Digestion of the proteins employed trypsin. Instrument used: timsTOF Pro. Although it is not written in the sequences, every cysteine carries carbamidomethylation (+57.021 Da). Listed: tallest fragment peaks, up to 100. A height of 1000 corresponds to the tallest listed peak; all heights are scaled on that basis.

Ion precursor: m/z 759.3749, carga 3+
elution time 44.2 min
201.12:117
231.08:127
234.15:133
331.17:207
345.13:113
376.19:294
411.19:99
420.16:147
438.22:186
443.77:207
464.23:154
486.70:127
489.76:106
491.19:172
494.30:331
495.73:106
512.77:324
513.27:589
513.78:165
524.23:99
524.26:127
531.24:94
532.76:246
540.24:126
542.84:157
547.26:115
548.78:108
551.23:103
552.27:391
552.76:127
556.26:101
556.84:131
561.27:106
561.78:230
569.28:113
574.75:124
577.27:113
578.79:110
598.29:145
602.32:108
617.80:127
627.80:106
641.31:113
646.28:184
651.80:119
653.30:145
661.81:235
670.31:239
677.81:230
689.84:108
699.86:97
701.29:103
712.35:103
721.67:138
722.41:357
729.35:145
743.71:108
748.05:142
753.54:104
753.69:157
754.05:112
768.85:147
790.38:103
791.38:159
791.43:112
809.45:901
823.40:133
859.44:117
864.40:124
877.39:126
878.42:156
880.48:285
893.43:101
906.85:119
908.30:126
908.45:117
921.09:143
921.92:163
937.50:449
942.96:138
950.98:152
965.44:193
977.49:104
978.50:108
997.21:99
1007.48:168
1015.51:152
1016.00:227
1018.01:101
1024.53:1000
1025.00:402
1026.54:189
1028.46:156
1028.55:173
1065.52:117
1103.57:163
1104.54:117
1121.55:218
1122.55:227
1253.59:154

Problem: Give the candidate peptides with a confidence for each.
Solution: DLFSSKADLSGMSGASDLFISK
Confidence in the match: 0.99

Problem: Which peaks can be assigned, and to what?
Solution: y10 1024.53, y7 809.45, y9 937.50, b11-H2O++ 552.27, y6 722.41, y4 494.30, y10++ 512.77, b3 376.19, y8 880.48, b10++ 532.76, b13++ 670.31, b13-NH3++ 661.81, y20-NH3++ 1016.00, b11 iso1 1122.55, b11 1121.55, b6-NH3++ 331.17, b19++ 965.44, y16-NH3++ 791.38, precursor-NH3+++ 753.69, y19++ 950.98, y20-H2O++ 1015.51, b16-H2O++ 768.85, y12-NH3++ 598.29, y2 234.15, b10-NH3++ 524.26, b11-NH3++ 552.76, b12-H2O++ 617.80, b8 864.40, a2 201.12, b21++ 1065.52, b11-NH3 1104.54, y11-H2O++ 569.28, y13-H2O++ 641.31, y7-H2O 791.43, b9 iso1 978.50, b11++ 561.27, b9 977.49

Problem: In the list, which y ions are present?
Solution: y2, y4, y6, y7, y8, y9, y10 and y19.

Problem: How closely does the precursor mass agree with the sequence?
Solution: Theoretical m/z 759.3753; mass error -0.6 ppm.